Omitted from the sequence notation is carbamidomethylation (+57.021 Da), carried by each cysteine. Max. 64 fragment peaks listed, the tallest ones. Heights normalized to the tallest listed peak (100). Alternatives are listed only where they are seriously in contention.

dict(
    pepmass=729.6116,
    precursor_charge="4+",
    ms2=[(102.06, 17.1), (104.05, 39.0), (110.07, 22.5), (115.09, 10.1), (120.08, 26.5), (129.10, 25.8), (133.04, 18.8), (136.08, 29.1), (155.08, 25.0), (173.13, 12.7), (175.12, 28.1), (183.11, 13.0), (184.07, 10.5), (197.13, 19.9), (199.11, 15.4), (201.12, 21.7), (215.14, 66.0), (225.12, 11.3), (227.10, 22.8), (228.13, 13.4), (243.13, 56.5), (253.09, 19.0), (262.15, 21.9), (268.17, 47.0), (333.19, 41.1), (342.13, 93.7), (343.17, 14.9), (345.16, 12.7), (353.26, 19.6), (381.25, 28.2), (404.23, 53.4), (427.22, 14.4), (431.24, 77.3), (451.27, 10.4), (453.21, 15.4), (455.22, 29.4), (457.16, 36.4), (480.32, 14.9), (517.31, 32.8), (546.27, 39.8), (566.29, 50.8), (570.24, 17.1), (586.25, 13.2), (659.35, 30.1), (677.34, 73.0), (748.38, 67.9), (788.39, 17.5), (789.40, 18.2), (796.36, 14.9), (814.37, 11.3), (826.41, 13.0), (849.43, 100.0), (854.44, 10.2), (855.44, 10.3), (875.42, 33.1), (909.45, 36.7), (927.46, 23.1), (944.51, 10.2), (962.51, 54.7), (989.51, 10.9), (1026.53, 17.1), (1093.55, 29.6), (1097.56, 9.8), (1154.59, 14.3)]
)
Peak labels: {"849.43": "y8", "342.13": "DPE internal", "677.34": "y6", "748.38": "y7", "215.14": "LT internal", "962.51": "y9", "404.23": "y4", "566.29": "b5", "333.19": "y3", "104.05": "immonium M", "909.45": "b8-18", "457.16": "DPED internal", "517.31": "y5", "1093.55": "y10", "136.08": "immonium Y", "175.12": "y1", "927.46": "b8", "227.10": "PE internal", "110.07": "immonium H", "262.15": "y2", "201.12": "b2", "197.13": "LT-18 internal", "253.09": "HD internal", "133.04": "immonium C(cam)", "1026.53": "b9", "102.06": "immonium E", "199.11": "PE-28 internal", "453.21": "SLHD internal", "1154.59": "b11", "228.13": "VAG internal", "586.25": "PEDLM internal", "826.41": "b7", "183.11": "b2-18", "173.13": "a2", "345.16": "ACL internal", "451.27": "b4", "944.51": "y9-18", "1097.56": "b10"}
Matches: {"LSLHDPYTVAGVDPEDLMLTACLAASR": "99%"}
Modified residues: only the fixed ones | Calculated mass: 2914.4205 Da | Precursor error: -1.1 ppm | Intensity explained: 66% | Bonds covered: 18 of 26 | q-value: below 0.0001 | Measured neutral mass: 2914.417 Da | Order taken from the database: L1-S2, L3-H4, P6-Y7, V12-L17

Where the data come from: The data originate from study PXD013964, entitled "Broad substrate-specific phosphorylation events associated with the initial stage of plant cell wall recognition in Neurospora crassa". Material from Neurospora crassa was analysed. Digested with trypsin. Instrument: Q Exactive.